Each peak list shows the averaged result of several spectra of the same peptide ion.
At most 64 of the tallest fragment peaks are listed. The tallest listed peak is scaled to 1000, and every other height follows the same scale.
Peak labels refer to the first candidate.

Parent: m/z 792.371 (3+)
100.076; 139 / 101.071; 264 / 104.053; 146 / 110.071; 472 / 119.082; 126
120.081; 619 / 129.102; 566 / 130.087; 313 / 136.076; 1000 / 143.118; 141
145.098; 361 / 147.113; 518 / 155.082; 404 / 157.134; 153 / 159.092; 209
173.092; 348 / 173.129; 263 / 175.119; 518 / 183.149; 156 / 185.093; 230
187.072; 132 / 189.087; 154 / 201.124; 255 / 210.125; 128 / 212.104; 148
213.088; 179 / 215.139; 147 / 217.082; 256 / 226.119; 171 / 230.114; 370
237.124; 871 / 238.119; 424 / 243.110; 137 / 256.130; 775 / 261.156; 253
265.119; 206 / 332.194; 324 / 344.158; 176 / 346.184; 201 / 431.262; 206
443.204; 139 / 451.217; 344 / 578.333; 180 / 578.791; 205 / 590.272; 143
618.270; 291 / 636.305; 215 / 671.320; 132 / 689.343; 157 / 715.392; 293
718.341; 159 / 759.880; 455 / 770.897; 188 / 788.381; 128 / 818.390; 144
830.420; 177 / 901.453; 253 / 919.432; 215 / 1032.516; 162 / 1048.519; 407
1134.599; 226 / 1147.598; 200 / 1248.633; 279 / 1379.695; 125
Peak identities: y1 at 147.11, y2 at 261.16, y3 at 332.19, y4 at 431.26, y5 at 578.33, y6 at 715.39, y7 at 830.42, y8 at 901.45, y9 at 1048.52, y10 at 1147.60, y11 at 1248.63, y12 at 1379.70, b2 at 173.09, y1-18 at 129.10, y1-17 at 130.09, b2-18 at 155.08, b3-18 at 256.13, a2 at 145.10, internal TV-28 at 173.13, internal AD at 187.07, internal SE-28 at 189.09, internal TV at 201.12, internal TQ-18 at 212.10, internal SE at 217.08, internal TQ at 230.11, internal TY-28 at 237.12, internal QN at 243.11, internal TY at 265.12, internal TQN at 344.16, Imm-Q at 101.07, Imm-M at 104.05, Imm-H at 110.07, Imm-F at 120.08, Imm-Y at 136.08
Call: ATTYSETQNMTVFADHFVANK 99%
Formula: C104H155N27O35S
Monoisotopic mass: 2374.0900 Da
Intensity explained: 65%
Cleavages seen: 13 of 20
Order not fixed by the main ion series: A1-T2, T3-N9

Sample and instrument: The sample was taken from Escherichia coli. Fragmentation used: HCD.